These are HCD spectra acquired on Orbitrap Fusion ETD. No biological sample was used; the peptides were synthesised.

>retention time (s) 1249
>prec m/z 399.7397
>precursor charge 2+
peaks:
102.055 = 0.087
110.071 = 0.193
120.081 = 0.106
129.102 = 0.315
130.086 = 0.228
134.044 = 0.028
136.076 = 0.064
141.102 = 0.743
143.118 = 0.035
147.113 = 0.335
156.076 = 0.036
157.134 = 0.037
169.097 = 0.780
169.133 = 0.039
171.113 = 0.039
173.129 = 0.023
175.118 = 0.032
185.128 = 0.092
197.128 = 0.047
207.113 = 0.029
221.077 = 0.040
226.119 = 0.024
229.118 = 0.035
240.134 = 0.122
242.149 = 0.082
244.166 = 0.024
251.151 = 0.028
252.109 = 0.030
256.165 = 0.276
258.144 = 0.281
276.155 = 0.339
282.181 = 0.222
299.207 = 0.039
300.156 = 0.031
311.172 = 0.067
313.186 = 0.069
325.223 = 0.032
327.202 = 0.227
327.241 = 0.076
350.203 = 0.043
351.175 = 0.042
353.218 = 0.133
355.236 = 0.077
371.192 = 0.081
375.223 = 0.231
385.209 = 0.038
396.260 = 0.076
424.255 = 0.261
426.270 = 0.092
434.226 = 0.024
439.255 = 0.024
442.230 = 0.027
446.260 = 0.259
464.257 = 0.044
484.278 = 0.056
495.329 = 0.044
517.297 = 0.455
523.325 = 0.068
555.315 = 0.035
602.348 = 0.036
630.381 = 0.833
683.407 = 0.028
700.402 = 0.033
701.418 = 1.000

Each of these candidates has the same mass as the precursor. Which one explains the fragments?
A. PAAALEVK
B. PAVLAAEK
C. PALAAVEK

Final answer: C, PALAAVEK. The number of matched b and y ions is 8 for A, 6 for B and 12 for C.

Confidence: 99%
Labelled peaks:
- y1, 147.113
- y2, 276.155
- y3, 375.223
- y4, 446.260
- y5, 517.297
- y6, 630.381
- y7, 701.418
- b2, 169.097
- b3, 282.181
- b4, 353.218
- b5, 424.255
- b6, 523.325
- y1-H2O, 129.102
- y1-NH3, 130.086
- y2-H2O, 258.144
- y7-H2O, 683.407
- a2, 141.102
- a4, 325.223
- a5, 396.260
- a6, 495.329
- int(AV-CO), 143.118
- int(AL-CO), 157.134
- int(AV), 171.113
- int(AL), 185.128
- int(VE), 229.118
- int(AAV), 242.149
- int(ALA), 256.165
- int(AVE), 300.156
- int(ALAA), 327.202
- int(LAAV), 355.236
- int(AAVE), 371.192
- imm(E), 102.055